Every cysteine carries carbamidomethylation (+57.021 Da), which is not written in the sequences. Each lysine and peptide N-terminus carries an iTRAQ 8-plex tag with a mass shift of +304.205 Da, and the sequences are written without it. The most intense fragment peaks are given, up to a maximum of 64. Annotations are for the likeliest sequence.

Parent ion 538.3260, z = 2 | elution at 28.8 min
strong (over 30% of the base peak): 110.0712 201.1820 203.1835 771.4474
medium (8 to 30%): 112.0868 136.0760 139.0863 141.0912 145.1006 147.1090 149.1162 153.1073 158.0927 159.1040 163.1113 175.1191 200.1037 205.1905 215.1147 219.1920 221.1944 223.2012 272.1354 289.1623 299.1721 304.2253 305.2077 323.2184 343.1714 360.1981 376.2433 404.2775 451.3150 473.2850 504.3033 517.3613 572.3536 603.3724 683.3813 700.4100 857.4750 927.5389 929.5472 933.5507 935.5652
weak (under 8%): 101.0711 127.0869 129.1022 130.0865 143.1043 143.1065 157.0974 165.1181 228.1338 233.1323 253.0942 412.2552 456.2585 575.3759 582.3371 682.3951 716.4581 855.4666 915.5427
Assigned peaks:
y1 +R 175.1191
y3 +GG 289.1623
y4 +A 360.1981
y5 +L 473.2850
y6 +V 572.3536
y7 +Q 700.4100
b1 +A 376.2433
b2 +Q 504.3033
b3 +V 603.3724
b4 +L 716.4581
y1-NH3 158.0927
y2-NH3 215.1147
y3-NH3 272.1354
y4-NH3 343.1714
y5-NH3 456.2585
y7-NH3 683.3813
a3 575.3759
internal-LAGG 299.1721
internal-QVLA 412.2552
immonium Q 101.0711
immonium R-NH3 112.0868
Candidates: {"AQVLAGGR": "confident"}
Elemental formula: C39[13C]7H82N15[15N]O13; Monoisotopic mass: 1074.6452 Da; Error: -7.2 ppm; Matched intensity: 30%; Bond coverage: 6 of 7; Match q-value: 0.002; Protein match: Succinate--CoA ligase [ADP-forming] subunit beta, mitochondrial (SUCLA2, A0A8C2Y366); Organism: Capra hircus; Observed mass: 1074.637 Da; Residues whose order the peaks leave open: none

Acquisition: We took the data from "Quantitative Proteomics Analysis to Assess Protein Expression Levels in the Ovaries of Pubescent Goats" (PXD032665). Sample source (organism): Capra hircus. Sample conditions: strain: Anhui white goat; material: ovary; itraq mix: prepubertal and pubertal ovaries. Digest: trypsin. For these measurements the instrument was Q Exactive HF.